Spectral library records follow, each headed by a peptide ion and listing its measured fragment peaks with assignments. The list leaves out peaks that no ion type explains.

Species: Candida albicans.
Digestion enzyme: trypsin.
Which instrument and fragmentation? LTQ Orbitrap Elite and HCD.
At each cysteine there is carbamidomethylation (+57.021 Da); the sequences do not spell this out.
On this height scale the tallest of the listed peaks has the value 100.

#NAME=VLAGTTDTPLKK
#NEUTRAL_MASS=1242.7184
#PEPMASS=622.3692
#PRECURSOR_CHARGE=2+
mz | I | annotation
129.103 | 52.2 | y1-H2O
130.087 | 21.1 | y1-NH3
147.114 | 38.6 | y1
185.166 | 100.0 | a2
213.161 | 68.3 | b2
339.241 | 17.0 | internal PLK
485.347 | 21.7 | y4
516.294 | 13.6 | y10(2+)
586.396 | 13.9 | y5
802.470 | 13.3 | y7
960.542 | 28.7 | y9
1031.578 | 67.3 | y10
//
How sure: 99%

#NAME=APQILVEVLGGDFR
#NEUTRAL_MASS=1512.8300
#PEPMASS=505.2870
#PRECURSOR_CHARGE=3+
mz | I | annotation
101.072 | 16.5 | Imm-Q
102.056 | 15.5 | Imm-E
120.082 | 54.2 | Imm-F
158.093 | 7.0 | y1-NH3
175.120 | 20.0 | y1
226.120 | 27.5 | internal PQ
297.158 | 10.7 | b3
305.163 | 10.7 | y2-NH3
322.189 | 100.0 | y2
339.205 | 28.8 | internal PQI
410.242 | 18.7 | b4
452.291 | 12.0 | internal PQIL
494.240 | 9.6 | y4
523.325 | 18.7 | b5
551.261 | 88.4 | y5
622.393 | 13.4 | b6
664.347 | 30.3 | y6
751.439 | 20.1 | b7
//
How sure: 99%